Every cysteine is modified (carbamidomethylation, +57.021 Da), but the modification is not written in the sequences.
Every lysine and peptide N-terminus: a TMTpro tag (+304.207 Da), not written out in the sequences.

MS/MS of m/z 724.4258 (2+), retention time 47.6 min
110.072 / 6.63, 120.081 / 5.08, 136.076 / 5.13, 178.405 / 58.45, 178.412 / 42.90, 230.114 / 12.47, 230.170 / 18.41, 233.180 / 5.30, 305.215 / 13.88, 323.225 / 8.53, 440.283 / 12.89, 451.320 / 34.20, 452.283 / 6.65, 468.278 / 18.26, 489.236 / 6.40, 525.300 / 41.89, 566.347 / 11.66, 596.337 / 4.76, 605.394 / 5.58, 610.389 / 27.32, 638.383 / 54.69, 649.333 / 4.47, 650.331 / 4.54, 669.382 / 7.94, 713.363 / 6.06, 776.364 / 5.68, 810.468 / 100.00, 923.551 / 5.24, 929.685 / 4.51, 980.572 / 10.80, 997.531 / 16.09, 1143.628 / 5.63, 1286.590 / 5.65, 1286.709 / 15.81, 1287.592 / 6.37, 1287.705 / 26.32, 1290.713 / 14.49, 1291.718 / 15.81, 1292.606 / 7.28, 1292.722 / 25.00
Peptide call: YGIPFDK, probability 95%
PTMs: only the fixed ones; Calculated monoisotopic mass: 1446.8368 Da; Cleavages seen: 5 of 6; Measured neutral mass: 1446.837 Da; Order taken from the database: P4-F5
Peak assignments: immonium F 120.081, immonium Y 136.076, cleaved tag 305.215, a(1) 440.283, y(1) 451.320, b(1) 468.278, b(2) 525.300, y(2) 566.347, a(3) 610.389, b(3) 638.383, y(4) 810.468, y(5) 923.551, y(6) 980.572, b(6) 997.531

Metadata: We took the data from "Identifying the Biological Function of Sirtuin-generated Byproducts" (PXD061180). The sample was taken from Homo sapiens. Sample details: strain: HCT116; material: cell lysate; extract: soluble fraction after 48-58 °C heat gradient; multiplexed treatments: water control, O-acetyl-ADP-ribose, ADP-ribose, nicotinamide, NAD, AMP (1 mM each). The protein sample was treated with trypsin for digestion. These are HCD spectra acquired on Orbitrap Fusion Lumos.